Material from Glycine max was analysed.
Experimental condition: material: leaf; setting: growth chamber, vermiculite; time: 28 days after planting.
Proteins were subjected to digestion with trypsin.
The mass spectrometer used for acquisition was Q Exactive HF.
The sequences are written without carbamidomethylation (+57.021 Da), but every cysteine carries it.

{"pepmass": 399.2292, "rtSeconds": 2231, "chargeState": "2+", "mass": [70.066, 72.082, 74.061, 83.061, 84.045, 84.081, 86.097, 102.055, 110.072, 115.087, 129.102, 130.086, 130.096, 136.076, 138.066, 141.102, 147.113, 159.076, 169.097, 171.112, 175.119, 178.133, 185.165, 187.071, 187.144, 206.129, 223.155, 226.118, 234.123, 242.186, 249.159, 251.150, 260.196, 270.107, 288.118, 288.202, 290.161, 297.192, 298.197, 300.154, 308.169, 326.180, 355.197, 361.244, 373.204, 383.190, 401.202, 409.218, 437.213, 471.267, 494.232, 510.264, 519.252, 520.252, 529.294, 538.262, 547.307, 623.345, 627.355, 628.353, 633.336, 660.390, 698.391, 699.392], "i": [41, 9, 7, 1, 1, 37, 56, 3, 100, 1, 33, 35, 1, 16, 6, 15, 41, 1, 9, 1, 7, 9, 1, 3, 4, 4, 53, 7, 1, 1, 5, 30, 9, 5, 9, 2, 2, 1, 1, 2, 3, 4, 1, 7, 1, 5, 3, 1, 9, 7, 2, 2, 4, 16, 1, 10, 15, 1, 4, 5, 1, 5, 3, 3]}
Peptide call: HIGETLK
Probability correct: 99%
Modified residues: none | Theoretical neutral mass: 796.4443 Da | Precursor error: -0.6 ppm | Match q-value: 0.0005 | Precursor neutral mass: 796.444 Da
Peak labels: 74.061: T immonium | 84.045: E-H2O immonium | 84.081: K-NH3 immonium | 86.097: L/I immonium | 102.055: E immonium | 110.072: H immonium | 129.102: y1-H2O | 130.086: y1-NH3 | 147.113: y1 | 159.076: int. GE-CO | 171.112: int. IG | 187.071: int. GE | 223.155: a2 | 242.186: y2-H2O | 251.150: b2 | 260.196: y2 | 270.107: int. GET-H2O | 288.118: int. GET | 290.161: b3-H2O | 300.154: int. IGE | 308.169: b3 | 361.244: y3 | 401.202: int. IGET | 409.218: a4 | 437.213: b4 | 510.264: a5 | 520.252: b5-H2O | 529.294: y5-H2O | 538.262: b5 | 547.307: y5 | 633.336: b6-H2O | 660.390: y6